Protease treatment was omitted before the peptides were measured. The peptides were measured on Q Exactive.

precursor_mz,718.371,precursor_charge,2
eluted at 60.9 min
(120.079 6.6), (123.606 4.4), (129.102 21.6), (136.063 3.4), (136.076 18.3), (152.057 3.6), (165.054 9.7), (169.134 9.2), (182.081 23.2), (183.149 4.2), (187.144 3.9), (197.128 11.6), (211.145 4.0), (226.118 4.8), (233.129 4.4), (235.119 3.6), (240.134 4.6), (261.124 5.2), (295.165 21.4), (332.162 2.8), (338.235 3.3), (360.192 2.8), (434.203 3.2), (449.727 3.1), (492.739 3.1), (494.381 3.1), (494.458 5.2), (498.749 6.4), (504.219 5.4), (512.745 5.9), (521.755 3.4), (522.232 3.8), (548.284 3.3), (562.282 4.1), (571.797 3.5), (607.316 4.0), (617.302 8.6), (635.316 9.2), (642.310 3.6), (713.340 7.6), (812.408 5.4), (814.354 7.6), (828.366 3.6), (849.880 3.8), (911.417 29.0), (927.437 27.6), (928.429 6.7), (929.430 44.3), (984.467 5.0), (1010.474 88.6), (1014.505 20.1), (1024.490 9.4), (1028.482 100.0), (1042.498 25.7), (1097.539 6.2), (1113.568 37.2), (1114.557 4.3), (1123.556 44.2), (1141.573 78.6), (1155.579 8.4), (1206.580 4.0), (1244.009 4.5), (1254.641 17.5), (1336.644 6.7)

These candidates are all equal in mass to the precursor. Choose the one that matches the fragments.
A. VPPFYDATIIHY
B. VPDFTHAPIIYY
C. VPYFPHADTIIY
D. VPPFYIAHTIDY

Option C, VPYFPHADTIIY.

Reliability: 0.99
Explained peaks: 1028.482 -> b9; 1010.474 -> b9-H2O; 1141.573 -> b10; 1123.556 -> b10-H2O; 1113.568 -> a10; 927.437 -> b8; 182.081 -> y1; 295.165 -> y2; 136.076 -> imm. Y; 1254.641 -> b11; 197.128 -> b2; 635.316 -> int(PHADTI); 169.134 -> a2; 713.340 -> int(PYFPHA); 1336.644 -> y11; 120.079 -> imm. F; 812.408 -> b7; 261.124 -> int(PY); 233.129 -> int(PY-CO); 562.282 -> b10-H2O^2; 522.232 -> int(PHADT); 235.119 -> int(PH); 360.192 -> b3